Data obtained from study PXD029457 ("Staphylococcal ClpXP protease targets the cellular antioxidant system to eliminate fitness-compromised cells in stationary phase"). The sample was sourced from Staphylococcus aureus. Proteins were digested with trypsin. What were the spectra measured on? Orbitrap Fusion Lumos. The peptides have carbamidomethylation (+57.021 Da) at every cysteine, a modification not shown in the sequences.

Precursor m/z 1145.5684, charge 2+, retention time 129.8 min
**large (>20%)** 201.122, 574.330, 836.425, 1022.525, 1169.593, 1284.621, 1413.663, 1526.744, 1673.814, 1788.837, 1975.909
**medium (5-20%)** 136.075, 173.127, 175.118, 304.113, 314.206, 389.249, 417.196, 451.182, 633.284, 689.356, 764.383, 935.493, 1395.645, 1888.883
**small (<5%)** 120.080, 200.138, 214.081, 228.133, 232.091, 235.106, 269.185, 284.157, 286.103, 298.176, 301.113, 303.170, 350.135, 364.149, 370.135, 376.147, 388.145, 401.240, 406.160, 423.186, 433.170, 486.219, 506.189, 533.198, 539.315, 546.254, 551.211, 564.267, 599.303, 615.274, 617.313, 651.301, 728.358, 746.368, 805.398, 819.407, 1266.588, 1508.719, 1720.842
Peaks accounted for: y1 +R = 175.118, y3 +TI = 389.249, y5 +GQ = 574.330, y6 +D = 689.356, y7 +F = 836.425, y8 +V = 935.493, y9 +S = 1022.525, y10 +F = 1169.593, y11 +D = 1284.621, y12 +E = 1413.663, y13 +I = 1526.744, y14 +F = 1673.814, y15 +D = 1788.837, b2 +SL = 201.122, b3 +I = 314.206, b4 +S = 401.240, b6 +TD = 617.313, b7 +F = 764.383, y12-H2O = 1395.645, b6-H2O = 599.303, b7-H2O = 746.368, a2 = 173.127, internal-FS = 235.106, internal-STD-H2O = 286.103, internal-DGQ = 301.113, internal-STD = 304.113, internal-DFS = 350.135, internal-TDF = 364.149, internal-ISTD = 417.196, internal-STDF = 451.182, imm(F) = 120.080
Likeliest peptide: SLISTDFIEDFSVFDGQTIR
Certainty: 99%
Formula: C103H156N24O35; Intensity explained: 80%; Bonds covered: 16 of 19; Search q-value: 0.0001; From protein: Small ribosomal subunit protein bS1 (rpsA, Q99U14); Protein positions: 136-155; Precursor neutral mass: 2289.122 Da; Peptide ends: one end was not made by the enzyme; Residues whose order the peaks leave open: S1-L2, G16-Q17, T18-I19